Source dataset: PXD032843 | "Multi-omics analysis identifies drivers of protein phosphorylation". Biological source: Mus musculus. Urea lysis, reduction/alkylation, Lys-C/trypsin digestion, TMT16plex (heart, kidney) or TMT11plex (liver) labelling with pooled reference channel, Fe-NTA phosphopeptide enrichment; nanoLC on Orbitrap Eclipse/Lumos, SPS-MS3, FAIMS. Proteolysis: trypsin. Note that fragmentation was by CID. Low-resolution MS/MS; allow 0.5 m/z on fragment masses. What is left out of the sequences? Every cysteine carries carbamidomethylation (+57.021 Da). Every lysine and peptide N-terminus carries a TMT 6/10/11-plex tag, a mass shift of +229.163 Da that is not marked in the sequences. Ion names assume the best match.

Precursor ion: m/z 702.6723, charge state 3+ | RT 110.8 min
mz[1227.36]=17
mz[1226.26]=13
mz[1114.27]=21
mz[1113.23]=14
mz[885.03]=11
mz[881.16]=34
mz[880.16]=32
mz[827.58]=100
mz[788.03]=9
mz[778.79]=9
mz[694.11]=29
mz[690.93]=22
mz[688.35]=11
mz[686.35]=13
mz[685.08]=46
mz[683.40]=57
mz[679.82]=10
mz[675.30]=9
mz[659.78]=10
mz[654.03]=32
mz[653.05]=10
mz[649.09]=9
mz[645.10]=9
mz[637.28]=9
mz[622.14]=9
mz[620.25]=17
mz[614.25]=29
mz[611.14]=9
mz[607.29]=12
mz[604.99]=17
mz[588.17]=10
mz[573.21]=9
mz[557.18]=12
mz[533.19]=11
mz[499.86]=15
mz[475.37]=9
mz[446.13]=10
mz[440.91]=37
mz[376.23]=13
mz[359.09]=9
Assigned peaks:
359.09: y3
440.91: y8^2
446.13: y4
533.19: y5
607.29: b3
611.14: y11^2
620.25: y6
880.16: y8
1113.23: b7
1226.26: b8
Proposed peptide: T(ph)PVDYIDLPYSSSPSR 0.55; else TPVDY(ph)IDLPYSSSPSR 0.45
The fragments leave the site open.
Protein's organism: Mus musculus; Measured neutral mass: 2104.995 Da